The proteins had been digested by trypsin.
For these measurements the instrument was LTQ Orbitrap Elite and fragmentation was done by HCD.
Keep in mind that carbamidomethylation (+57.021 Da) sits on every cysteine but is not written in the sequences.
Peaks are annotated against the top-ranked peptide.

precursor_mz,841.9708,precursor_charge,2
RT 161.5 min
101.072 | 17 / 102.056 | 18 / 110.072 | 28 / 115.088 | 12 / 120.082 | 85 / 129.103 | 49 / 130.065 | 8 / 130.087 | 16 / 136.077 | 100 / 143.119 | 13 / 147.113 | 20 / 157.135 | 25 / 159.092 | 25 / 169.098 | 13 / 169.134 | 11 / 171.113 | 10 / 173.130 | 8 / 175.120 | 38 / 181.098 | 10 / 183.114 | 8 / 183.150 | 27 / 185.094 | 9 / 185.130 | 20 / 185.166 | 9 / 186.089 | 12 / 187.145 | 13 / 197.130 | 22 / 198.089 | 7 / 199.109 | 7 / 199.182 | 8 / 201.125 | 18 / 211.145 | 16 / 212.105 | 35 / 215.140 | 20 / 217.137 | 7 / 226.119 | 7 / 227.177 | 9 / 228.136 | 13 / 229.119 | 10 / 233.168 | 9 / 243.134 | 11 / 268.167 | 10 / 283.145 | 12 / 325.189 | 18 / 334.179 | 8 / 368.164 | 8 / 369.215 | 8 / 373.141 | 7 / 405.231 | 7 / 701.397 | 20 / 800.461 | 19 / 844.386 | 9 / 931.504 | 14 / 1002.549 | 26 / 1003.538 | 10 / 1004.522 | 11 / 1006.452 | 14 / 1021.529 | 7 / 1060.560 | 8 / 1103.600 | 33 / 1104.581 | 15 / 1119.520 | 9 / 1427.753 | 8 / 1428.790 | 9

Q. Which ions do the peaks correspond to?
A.
y1 +R: 175.120
y7: 701.397
y8 +V: 800.461
y9 +M: 931.504
y10 +A: 1002.549
y11 +T: 1103.600
y14 +PNL: 1427.753
b2 +AI: 185.130
a2: 157.135
immonium E: 102.056

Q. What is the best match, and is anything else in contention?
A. AIAPNLTAMVGELVGAR
P(correct): 0.99

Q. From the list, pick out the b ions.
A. b2.

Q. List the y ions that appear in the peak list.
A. y1, y7, y8, y9, y10, y11 and y14.

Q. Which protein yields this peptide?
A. Nucleolar protein 58 (NOP58, Q59S06), residues 282 to 298.